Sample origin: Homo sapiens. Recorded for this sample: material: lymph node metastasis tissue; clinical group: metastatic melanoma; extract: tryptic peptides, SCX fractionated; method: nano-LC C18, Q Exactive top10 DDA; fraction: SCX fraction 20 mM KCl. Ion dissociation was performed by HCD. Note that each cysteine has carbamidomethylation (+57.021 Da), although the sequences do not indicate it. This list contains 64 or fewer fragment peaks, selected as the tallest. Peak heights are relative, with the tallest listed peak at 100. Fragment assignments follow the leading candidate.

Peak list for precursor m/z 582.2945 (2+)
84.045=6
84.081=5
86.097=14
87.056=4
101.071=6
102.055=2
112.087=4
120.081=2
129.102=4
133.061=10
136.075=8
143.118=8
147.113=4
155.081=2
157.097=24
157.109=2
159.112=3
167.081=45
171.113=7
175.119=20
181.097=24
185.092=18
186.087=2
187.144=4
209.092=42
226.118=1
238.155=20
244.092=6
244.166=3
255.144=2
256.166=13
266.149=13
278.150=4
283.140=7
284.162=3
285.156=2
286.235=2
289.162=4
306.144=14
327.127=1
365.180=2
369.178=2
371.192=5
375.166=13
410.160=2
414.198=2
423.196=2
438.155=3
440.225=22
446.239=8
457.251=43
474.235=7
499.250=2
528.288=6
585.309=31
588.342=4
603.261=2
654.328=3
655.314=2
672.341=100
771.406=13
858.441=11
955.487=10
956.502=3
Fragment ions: 672.341 (y7), 167.081 (int(PS-H2O)), 457.251 (y4), 209.092 (b2), 585.309 (y6), 181.097 (a2), 157.097 (int(PS-CO)), 440.225 (y4-NH3), 175.119 (y1), 185.092 (int(PS)), 306.144 (b3), 375.166 (b4-H2O), 266.149 (int(PSV-H2O)), 771.406 (y8), 858.441 (y9), 955.487 (y10), 283.140 (int(PGQ)), 474.235 (b5-H2O), 84.045 (a1), 528.288 (y5), 101.071 (Q immonium), 371.192 (int(PSVS)), 112.087 (R-NH3 immonium), 278.150 (a3), 654.328 (y7-H2O), 284.162 (int(PSV)), 186.087 (int(GQ)), 655.314 (y7-NH3), 499.250 (int(PSVSGA)), 157.109 (y1-H2O), 155.081 (int(PG)), 226.118 (int(GAP))
Putative peptide: [Gln->pyro-Glu]-QPPSVSGAPGQR, probability 99%
Modified residues: cyclisation to pyroglutamate on the N-terminus
Monoisotopic mass: 1162.5731 Da
Bonds covered: 8 of 11
Precursor neutral mass: 1162.574 Da